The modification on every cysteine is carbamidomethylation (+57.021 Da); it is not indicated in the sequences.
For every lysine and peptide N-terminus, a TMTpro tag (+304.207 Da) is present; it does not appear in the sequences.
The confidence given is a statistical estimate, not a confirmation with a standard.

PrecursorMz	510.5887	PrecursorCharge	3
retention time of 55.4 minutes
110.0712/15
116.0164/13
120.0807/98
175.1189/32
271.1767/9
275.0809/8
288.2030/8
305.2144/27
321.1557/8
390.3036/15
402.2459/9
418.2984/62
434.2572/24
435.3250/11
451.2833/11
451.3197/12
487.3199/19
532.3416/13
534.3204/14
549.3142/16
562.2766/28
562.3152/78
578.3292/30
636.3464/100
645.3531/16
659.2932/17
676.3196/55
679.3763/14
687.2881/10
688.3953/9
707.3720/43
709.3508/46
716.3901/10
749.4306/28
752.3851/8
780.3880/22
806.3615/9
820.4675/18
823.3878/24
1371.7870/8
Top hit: LCEFNCNIR
Confidence: 99%
Calculated mass: 1528.7451 Da | Share of listed intensity explained: 49% | Cleavages seen: 8 of 8 | Protein: Vacuolar protein sorting-associated protein 16 homolog (Vps16, A6HQ90) | Position in protein: 254-262 | Protein's organism: Rattus norvegicus | Stretches of unproven order: none
Ions assigned:
120.0807	imm F
175.1189	y1
271.1767	y2-NH3
275.0809	int(NC)
288.2030	y2
305.2144	whole tag
390.3036	a1
402.2459	y3
418.2984	b1
562.2766	y4
578.3292	b2
659.2932	y5-NH3
676.3196	y5
679.3763	a3
707.3720	b3
806.3615	y6-NH3
823.3878	y6

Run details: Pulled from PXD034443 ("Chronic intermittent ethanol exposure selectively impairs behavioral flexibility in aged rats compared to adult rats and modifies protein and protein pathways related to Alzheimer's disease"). Biological source: Rattus norvegicus. Recorded for this sample: material: hippocampus; time: aged (70 weeks old at start); tmt mix: ethanol gavage and water gavage rats; fraction: 3. The proteins had been digested by trypsin. The mass spectrometer was Q Exactive HF.